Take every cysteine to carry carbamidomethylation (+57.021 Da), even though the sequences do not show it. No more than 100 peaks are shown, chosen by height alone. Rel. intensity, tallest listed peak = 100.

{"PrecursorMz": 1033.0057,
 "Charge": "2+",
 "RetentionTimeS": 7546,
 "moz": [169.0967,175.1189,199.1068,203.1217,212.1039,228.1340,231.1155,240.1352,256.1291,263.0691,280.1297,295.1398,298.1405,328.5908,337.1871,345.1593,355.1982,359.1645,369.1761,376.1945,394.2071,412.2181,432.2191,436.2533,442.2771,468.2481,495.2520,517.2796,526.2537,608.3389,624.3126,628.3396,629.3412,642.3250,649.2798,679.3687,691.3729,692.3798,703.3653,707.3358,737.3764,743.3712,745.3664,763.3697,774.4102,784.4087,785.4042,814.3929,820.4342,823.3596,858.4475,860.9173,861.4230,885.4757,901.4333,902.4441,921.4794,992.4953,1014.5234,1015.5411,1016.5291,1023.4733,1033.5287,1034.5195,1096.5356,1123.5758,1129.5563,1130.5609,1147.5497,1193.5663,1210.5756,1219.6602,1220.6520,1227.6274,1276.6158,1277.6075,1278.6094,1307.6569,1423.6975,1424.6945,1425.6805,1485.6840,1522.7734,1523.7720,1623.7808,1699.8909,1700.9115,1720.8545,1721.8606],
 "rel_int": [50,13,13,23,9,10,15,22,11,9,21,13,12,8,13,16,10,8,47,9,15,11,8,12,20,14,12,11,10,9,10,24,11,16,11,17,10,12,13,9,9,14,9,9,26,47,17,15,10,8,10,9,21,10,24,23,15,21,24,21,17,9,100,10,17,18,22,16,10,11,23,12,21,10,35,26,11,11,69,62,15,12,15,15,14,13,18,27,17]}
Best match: MVNPTVFFDISADGEPLGR (almost certain)
Formula: C92H141N23O29S; Calculated mass: 2063.9986 Da; Precursor error: -0.9 ppm; Share of listed intensity explained: 36%; Bonds covered: 14 of 18; Precursor neutral mass: 2063.997 Da; Order taken from the database: M1-V2, G14-E15, P16-G18
Interpreted peaks:
| m/z | ion |
|---|---|
| 1423.6975 | y13 |
| 1424.6945 | y13+i |
| 1276.6158 | y12 |
| 1720.8545 | y16 |
| 901.4333 | y9 |
| 1014.5234 | y10 |
| 628.3396 | y6 |
| 902.4441 | y9+i |
| 203.1217 | a2 |
| 1129.5563 | y11 |
| 442.2771 | y4 |
| 1721.8606 | y16+i |
| 345.1593 | b3 |
| 642.3250 | b6 |
| 1130.5609 | y11+i |
| 231.1155 | b2 |
| 1522.7734 | y14 |
| 1523.7720 | y14+i |
| 814.3929 | y8 |
| 1623.7808 | y15 |
| 743.3712 | y7 |
| 175.1189 | y1 |
| 412.2181 | int VNPT |
| 629.3412 | y6+i |
| 624.3126 | b6-18 |
| 1147.5497 | b10-17 |
| 860.9173 | y16^2 |
| 707.3358 | int PTVFFD |

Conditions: Source species: Cricetulus griseus. Recorded for this sample: strain: CHO-K1 (monoclonal antibody producing); material: cells; medium: SFM-II; treatment: temperature shift to 31 °C. The proteins were cleaved with trypsin. Fragmentation was carried out by HCD, with Orbitrap Eclipse as the instrument.